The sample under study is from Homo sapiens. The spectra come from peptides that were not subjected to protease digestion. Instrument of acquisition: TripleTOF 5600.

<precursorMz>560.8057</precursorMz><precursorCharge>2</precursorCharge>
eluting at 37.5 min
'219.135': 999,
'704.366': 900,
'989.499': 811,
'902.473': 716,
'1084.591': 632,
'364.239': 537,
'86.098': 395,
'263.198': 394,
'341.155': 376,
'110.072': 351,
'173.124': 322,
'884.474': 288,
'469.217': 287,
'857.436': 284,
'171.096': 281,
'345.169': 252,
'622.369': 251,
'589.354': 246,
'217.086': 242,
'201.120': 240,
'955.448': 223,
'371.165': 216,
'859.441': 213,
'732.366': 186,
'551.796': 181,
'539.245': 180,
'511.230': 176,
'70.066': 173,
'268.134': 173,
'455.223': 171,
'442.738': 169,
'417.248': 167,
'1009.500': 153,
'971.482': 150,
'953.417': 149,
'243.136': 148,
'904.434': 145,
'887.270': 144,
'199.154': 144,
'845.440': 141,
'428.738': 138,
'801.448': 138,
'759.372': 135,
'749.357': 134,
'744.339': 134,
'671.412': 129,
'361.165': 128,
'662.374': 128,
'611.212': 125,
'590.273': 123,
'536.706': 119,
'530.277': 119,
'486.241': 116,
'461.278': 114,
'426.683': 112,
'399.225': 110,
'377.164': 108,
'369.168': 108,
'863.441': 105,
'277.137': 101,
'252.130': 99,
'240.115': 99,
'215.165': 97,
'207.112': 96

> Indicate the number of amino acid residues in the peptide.
10 residues.

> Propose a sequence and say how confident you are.
LLHPQDPTSL
Confidence: very high

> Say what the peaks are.
- 70.07: immonium P
- 86.10: immonium L/I
- 110.07: immonium H
- 201.12: y2-H2O+
- 219.14: y2+
- 364.24: b3+
- 399.23: y4-H2O+
- 442.74: b8-H2O++
- 461.28: b4+
- 539.25: internal PQDPT
- 551.80: parent-H2O++
- 589.35: b5+
- 704.37: b6+
- 884.47: b8-H2O+
- 902.47: b8+
- 971.48: b9-H2O+
- 989.50: b9+

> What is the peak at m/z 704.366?
What appears at m/z 704.366 is b6+, namely the first 6 residues (LLHPQD), charge 1+.